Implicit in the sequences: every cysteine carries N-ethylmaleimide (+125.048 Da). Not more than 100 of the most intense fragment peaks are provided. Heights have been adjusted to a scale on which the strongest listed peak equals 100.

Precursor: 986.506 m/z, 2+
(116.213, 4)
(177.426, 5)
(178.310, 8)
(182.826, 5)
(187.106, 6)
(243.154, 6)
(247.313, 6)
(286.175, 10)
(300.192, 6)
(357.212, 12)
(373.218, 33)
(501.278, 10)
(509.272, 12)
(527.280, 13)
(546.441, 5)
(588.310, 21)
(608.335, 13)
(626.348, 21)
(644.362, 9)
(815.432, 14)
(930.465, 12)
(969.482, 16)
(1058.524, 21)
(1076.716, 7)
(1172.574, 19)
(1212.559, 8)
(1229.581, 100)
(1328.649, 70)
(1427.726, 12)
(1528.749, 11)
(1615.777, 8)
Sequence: SVVASTVVGNGADQVSQPTR
Est. probability: 99%
Close rivals: none
Mods: none
Calculated monoisotopic mass: 1971.0021 Da
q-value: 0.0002
Measured neutral mass: 1970.997 Da
Marked peaks:
ion	m/z
y12	1229.581
y13	1328.649
y3	373.218
y5	588.310
y10	1058.524
b7-H2O	626.348
y11	1172.574
y7	815.432
b6-H2O	527.280
b4	357.212
y14	1427.726
y8	930.465
y15	1528.749
y4	501.278
b3	286.175
b7	644.362
y12-NH3	1212.559
y16	1615.777
b2	187.106
int(TVV)	300.192

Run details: The study's record names Yarrowia lipolytica and Rhodotorula toruloides. The sample: strain: IFO0880; material: cells; method: label-free data-dependent acquisition, Orbitrap Fusion Lumos. The proteins had been digested by trypsin. Dissociation method: HCD.